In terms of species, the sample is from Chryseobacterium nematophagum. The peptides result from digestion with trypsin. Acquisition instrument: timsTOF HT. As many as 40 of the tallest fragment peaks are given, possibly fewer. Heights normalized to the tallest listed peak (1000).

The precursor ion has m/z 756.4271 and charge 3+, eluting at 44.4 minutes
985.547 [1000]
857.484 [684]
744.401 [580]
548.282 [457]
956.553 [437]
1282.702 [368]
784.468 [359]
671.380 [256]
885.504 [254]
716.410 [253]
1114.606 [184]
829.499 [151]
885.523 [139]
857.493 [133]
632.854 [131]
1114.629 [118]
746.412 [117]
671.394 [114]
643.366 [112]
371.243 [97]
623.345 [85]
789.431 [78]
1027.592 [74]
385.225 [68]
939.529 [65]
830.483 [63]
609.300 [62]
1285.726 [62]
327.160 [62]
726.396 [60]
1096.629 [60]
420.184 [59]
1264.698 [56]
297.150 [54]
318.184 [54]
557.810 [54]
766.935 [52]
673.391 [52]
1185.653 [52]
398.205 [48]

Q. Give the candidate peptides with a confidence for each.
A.
1. RLDYPVLQPASAATINSVPVR (confidence 99%)

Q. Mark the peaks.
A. y(3) 371.243, y(6) 671.380, y(7) 784.468, y(8) 885.523, y(9) 956.553, y(10) 1027.592, y(11) 1114.629, y(11)++ 557.810, y(12) 1185.653, y(13) 1282.702, b(3) 385.225, b(4) 548.282, b(6) 744.401, b(7) 857.484, b(8) 985.547, y(9)-NH3 939.529, y(11)-H2O 1096.629, y(13)-H2O 1264.698, y(13)-H2O++ 632.854, b(6)-H2O 726.396, a(6) 716.410, a(7) 829.499, internal NSVP 398.205

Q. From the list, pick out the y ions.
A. y3, y6, y7, y8, y9, y10, y11, y12 and y13.